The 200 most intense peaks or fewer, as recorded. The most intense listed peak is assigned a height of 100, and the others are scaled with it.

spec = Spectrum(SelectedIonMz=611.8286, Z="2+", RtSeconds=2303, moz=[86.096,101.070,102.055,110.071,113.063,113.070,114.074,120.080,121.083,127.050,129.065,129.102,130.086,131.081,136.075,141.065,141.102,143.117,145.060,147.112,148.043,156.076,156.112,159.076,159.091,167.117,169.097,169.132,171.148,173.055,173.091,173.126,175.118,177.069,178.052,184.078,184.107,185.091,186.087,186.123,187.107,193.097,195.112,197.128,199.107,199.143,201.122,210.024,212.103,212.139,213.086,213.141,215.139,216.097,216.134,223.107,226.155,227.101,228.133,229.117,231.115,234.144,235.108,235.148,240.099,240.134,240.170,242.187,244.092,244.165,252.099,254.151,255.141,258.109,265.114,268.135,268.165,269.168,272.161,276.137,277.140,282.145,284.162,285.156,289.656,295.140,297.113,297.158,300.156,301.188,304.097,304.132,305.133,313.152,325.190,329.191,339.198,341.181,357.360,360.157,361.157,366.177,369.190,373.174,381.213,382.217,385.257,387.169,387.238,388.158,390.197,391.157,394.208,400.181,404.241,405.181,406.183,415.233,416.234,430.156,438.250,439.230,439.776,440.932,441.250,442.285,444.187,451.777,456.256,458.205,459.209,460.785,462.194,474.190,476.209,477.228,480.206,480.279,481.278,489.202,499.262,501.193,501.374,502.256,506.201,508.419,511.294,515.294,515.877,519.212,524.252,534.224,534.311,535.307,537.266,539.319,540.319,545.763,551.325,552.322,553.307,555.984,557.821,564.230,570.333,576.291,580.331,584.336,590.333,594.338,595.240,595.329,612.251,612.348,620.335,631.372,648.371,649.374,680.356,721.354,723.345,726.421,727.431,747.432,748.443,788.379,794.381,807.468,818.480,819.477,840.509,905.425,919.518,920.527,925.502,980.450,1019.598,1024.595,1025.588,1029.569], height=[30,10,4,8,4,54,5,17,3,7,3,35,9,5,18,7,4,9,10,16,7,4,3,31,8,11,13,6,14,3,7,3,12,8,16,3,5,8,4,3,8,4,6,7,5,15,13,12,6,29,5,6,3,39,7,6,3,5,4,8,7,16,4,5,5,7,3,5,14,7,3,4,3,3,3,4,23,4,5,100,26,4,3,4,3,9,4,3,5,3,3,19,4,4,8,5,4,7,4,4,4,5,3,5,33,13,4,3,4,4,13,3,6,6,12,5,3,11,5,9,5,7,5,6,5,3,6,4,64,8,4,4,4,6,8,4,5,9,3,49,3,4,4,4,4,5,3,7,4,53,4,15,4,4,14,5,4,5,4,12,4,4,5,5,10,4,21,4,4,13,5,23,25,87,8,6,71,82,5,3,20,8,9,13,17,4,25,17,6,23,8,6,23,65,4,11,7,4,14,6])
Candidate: [+57.0215]-M[+15.9949]VTAVPAVFSK, probability 60% / other, probability 40%
Precursor neutral mass: 1221.643 Da
Fragment ions:
* 276.137 = a2
* 648.371 = y6
* 129.102 = y1-H2O
* 381.213 = y3
* 277.140 = a2 isotope
* 268.165 = internal AVP
* 919.518 = y9
* 304.132 = b2
* 120.080 = F immonium
* 234.144 = y2
* 147.112 = y1
* 747.432 = y7
* 382.217 = y3 isotope
* 415.233 = internal PAVF
* 130.086 = y1-NH3
* 480.279 = y4
* 458.205 = b4-H2O
* 476.209 = b4
* 177.069 = a1
* 216.134 = y2-H2O
* 240.134 = b2-CH4SO
* 341.181 = b3-CH4SO
* 818.480 = y8
* 405.181 = b3
* 272.161 = internal VTA
* 416.234 = internal PAVF isotope
* 235.148 = y2 isotope
* 305.133 = b2 isotope
* 459.209 = b4-H2O isotope
* 254.151 = internal VTA-H2O
* 551.325 = y5
* 269.168 = internal AVP isotope
* 387.169 = b3-H2O
* 121.083 = F immonium isotope
* 481.278 = y4 isotope

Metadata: Source organism: Mus musculus. Sample conditions: material: keratinocytes; genotype: Cre-inducible TurboID-MAP3K1 transgenic. The sample was digested using trypsin. The mass spectrometer used was Orbitrap Eclipse, with HCD as the fragmentation method.